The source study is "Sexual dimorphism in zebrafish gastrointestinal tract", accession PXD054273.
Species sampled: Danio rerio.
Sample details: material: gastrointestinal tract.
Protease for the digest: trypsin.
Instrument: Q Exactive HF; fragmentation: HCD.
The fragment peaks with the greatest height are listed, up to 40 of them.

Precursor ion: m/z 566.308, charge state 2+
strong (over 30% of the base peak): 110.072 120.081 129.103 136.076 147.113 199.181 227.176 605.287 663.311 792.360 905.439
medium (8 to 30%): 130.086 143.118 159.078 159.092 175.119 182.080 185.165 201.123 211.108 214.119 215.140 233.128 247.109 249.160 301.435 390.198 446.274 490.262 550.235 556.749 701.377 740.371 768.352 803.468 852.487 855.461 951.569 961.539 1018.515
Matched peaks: {"905.439": "y(8)", "199.181": "a(2)", "227.176": "b(2)", "129.103": "y(1)-H2O", "792.360": "y(7)", "147.113": "y(1)", "663.311": "y(6)", "130.086": "y(1)-NH3", "550.235": "y(5)", "1018.515": "y(9)", "390.198": "y(4)"}
Proposed peptide: ILLELC[Carbamidomethyl]GGEK [0.99]
Mods: carbamidomethylation on C6 | Formula: C49H86N12O16S | Theoretical neutral mass: 1130.6005 Da | Matched intensity: 46% | Backbone bonds with an ion: 7 of 9 | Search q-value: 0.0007 | Protein match: Annexin A4 isoform X1 (anxa4, A0AC58GJ28) | Location: 312-321